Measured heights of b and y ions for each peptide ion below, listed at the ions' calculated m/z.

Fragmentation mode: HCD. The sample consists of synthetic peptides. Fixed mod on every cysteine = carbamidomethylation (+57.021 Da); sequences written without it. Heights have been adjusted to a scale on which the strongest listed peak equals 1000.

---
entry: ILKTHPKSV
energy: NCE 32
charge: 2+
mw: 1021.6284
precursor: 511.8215
mz_values: [118.086,205.118,227.175,284.166,333.213,355.270,398.737,409.766,430.266,453.282,455.279,456.318,567.325,593.377,668.373,796.468,818.525,909.552]
intensity_values: [20,233,220,29,86,32,300,149,766,101,423,75,146,260,355,1000,94,407]
label: ["y(1)","y(2)","b(2)","y(5)(2+)","y(3)","b(3)","y(7)(2+)","b(7)(2+)","y(4)","b(8)(2+)","y(8)(2+)","b(4)","y(5)","b(5)","y(6)","y(7)","b(7)","y(8)"]

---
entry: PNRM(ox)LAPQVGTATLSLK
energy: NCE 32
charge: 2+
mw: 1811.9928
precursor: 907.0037
mz_values: [147.113,212.103,260.197,347.229,368.204,460.313,512.274,515.240,561.361,591.308,628.324,677.351,699.361,790.467,833.951,1023.540,1114.647,1252.647]
intensity_values: [712,120,448,885,180,362,361,130,432,422,161,464,1000,371,143,476,809,219]
label: ["y(1)","b(2)","y(2)","y(3)","b(3)","y(4)","b(9)(2+)","b(4)","y(5)","b(11)(2+)","b(5)","b(13)(2+)","b(6)","y(8)","b(16)(2+)","b(9)","y(11)","b(12)"]

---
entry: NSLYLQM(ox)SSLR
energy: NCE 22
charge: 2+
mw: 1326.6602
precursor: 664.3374
mz_values: [175.119,202.082,288.203,315.166,375.235,425.726,462.267,478.230,507.258,563.800,591.314,607.316,609.302,719.372,737.361,850.445,866.408,953.440,1013.508,1126.593,1153.556]
intensity_values: [149,268,50,771,94,28,167,338,134,407,122,129,299,58,587,803,45,33,1000,164,23]
label: ["y(1)","b(2)","y(2)","b(3)","y(3)","y(7)(2+)","y(4)","b(4)","y(8)(2+)","y(9)(2+)","b(5)","y(10)(2+)","y(5)","b(6)","y(6)","y(7)","b(7)","b(8)","y(8)","y(9)","b(10)"]

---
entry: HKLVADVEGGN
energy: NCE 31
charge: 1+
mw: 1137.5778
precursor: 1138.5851
mz_values: [266.161,379.245,478.314,549.351,664.378,760.347,763.446,873.431,892.489,949.510,1001.526,1006.532]
intensity_values: [819,565,766,550,1000,148,875,180,686,246,177,454]
label: ["b(2)","b(3)","b(4)","b(5)","b(6)","y(8)","b(7)","y(9)","b(8)","b(9)","y(10)","b(10)"]

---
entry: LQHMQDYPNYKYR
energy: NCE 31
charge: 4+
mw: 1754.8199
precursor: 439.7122
mz_values: [175.119,233.642,242.150,255.628,315.174,319.658,338.182,372.195,377.171,379.209,420.722,458.703,466.277,502.253,505.566,510.249,548.253,559.767,623.796,629.341,638.308,689.316,743.383,753.335,757.846,840.436,916.398,1003.500,1118.526]
intensity_values: [132,8,9,12,86,10,298,59,45,210,1000,12,301,458,140,29,25,106,90,375,10,187,415,74,20,646,41,65,54]
label: ["y(1)","y(3)(2+)","b(2)","b(4)(2+)","y(4)(2+)","b(5)(2+)","y(2)","y(5)(2+)","b(6)(2+)","b(3)","y(6)(2+)","b(7)(2+)","y(3)","y(7)(2+)","y(11)(3+)","b(4)","y(12)(3+)","y(8)(2+)","y(9)(2+)","y(4)","b(5)","y(10)(2+)","y(5)","b(6)","y(11)(2+)","y(6)","b(7)","y(7)","y(8)"]

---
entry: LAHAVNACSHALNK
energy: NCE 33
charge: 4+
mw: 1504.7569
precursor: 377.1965
mz_values: [147.113,185.128,261.156,291.672,322.187,335.188,374.240,393.224,415.203,441.219,445.277,450.721,492.293,531.251,582.336,669.368,829.398,1014.479]
intensity_values: [548,83,355,173,1000,164,225,446,308,205,363,247,156,113,292,343,194,91]
label: ["y(1)","b(2)","y(2)","y(5)(2+)","b(3)","y(6)(2+)","y(3)","b(4)","y(7)(2+)","y(12)(3+)","y(4)","y(8)(2+)","b(5)","b(10)(2+)","y(5)","y(6)","y(7)","y(9)"]

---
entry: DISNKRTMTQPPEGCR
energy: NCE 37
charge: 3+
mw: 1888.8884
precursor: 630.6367
mz_values: [175.119,229.118,309.637,335.150,358.163,392.171,521.214,618.266,666.811,715.319,787.880,831.396]
intensity_values: [604,180,206,55,505,229,139,822,55,1000,104,542]
label: ["y(1)","b(2)","y(5)(2+)","y(2)","y(6)(2+)","y(3)","y(4)","y(5)","y(11)(2+)","y(6)","y(13)(2+)","y(14)(2+)"]

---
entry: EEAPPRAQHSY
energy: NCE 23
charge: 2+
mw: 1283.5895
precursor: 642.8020
mz_values: [259.092,269.113,330.130,406.172,478.241,508.749,513.759,552.265,578.281,879.432,955.474,1026.512]
intensity_values: [99,226,110,163,694,566,681,1000,187,228,366,89]
label: ["b(2)","y(2)","b(3)","y(3)","y(8)(2+)","b(9)(2+)","y(9)(2+)","b(10)(2+)","y(10)(2+)","b(8)","y(8)","y(9)"]

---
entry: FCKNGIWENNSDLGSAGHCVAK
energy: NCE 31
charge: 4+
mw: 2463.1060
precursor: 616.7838
mz_values: [147.113,218.150,336.168,371.687,415.203,443.714,453.718,477.249,500.256,518.239,557.769,601.285,607.266,614.308,658.307,671.329,715.328,720.350,742.366,779.849,818.365,829.398,872.889,886.420,906.429,957.942,999.504,1114.531,1201.563]
intensity_values: [552,319,120,112,253,618,138,226,525,160,478,696,227,148,479,525,778,686,548,370,244,379,274,1000,178,135,231,229,129]
label: ["y(1)","y(2)","y(6)(2+)","y(7)(2+)","y(8)(2+)","y(9)(2+)","b(7)(2+)","y(4)","y(10)(2+)","b(8)(2+)","y(11)(2+)","y(12)(2+)","b(5)","y(5)","y(13)(2+)","y(6)","y(14)(2+)","b(6)","y(7)","y(15)(2+)","b(14)(2+)","y(8)","y(16)(2+)","y(9)","b(7)","y(18)(2+)","y(10)","y(11)","y(12)"]

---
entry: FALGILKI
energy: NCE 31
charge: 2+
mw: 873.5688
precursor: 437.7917
mz_values: [132.102,219.113,260.197,328.739,332.197,373.281,389.218,486.365,502.302,543.386,656.471,727.508]
intensity_values: [91,1000,815,40,40,380,153,81,51,683,573,338]
label: ["y(1)","b(2)","y(2)","y(6)(2+)","b(3)","y(3)","b(4)","y(4)","b(5)","y(5)","y(6)","y(7)"]

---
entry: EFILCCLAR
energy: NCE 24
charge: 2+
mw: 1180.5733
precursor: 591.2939
mz_values: [175.119,246.156,277.118,340.154,359.240,390.202,396.696,453.238,503.286,519.271,526.773,663.317,679.301,792.385,905.470]
intensity_values: [94,114,433,61,53,231,200,181,31,293,9,10,1000,943,380]
label: ["y(1)","y(2)","b(2)","y(5)(2+)","y(3)","b(3)","y(6)(2+)","y(7)(2+)","b(4)","y(4)","y(8)(2+)","b(5)","y(5)","y(6)","y(7)"]

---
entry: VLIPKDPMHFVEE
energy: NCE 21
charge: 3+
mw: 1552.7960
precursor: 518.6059
mz_values: [148.060,213.160,276.199,277.103,326.244,333.713,376.171,444.700,502.213,516.289,523.240,566.261,589.823,614.787,639.357,660.299,666.419,671.329,703.879,727.871,888.392,894.512,1003.419,1031.571,1131.514,1228.567]
intensity_values: [520,571,4,54,141,20,9,19,2,63,11,18,152,667,225,13,51,841,1000,178,29,9,11,8,3,10]
label: ["y(1)","b(2)","b(5)(2+)","y(2)","b(3)","b(6)(2+)","y(3)","y(7)(2+)","y(8)(2+)","b(9)(2+)","y(4)","y(9)(2+)","b(10)(2+)","y(10)(2+)","b(11)(2+)","y(5)","b(6)","y(11)(2+)","b(12)(2+)","y(12)(2+)","y(7)","b(8)","y(8)","b(9)","y(9)","y(10)"]

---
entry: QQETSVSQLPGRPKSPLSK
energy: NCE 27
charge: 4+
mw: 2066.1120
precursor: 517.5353
mz_values: [147.113,234.145,257.124,356.217,393.912,465.609,527.642,533.822,561.325,574.247,590.364,604.339,654.393,673.315,697.909,747.444,888.406]
intensity_values: [44,18,14,104,15,91,24,1000,61,74,194,25,116,49,240,34,43]
label: ["y(1)","y(2)","b(2)","y(10)(3+)","y(11)(3+)","y(13)(3+)","y(15)(3+)","y(10)(2+)","y(16)(3+)","b(5)","y(11)(2+)","y(17)(3+)","y(12)(2+)","b(6)","y(13)(2+)","y(14)(2+)","b(8)"]

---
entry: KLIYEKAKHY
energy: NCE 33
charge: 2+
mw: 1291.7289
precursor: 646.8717
mz_values: [242.186,319.140,355.270,447.235,526.282,556.335,646.367,647.376,775.410,846.508,938.473,974.603,1051.557,1164.641]
intensity_values: [224,838,312,144,207,186,156,1000,282,205,574,232,422,208]
label: ["b(2)","y(2)","b(3)","y(3)","y(8)(2+)","b(9)(2+)","y(5)","b(5)","y(6)","b(7)","y(7)","b(8)","y(8)","y(9)"]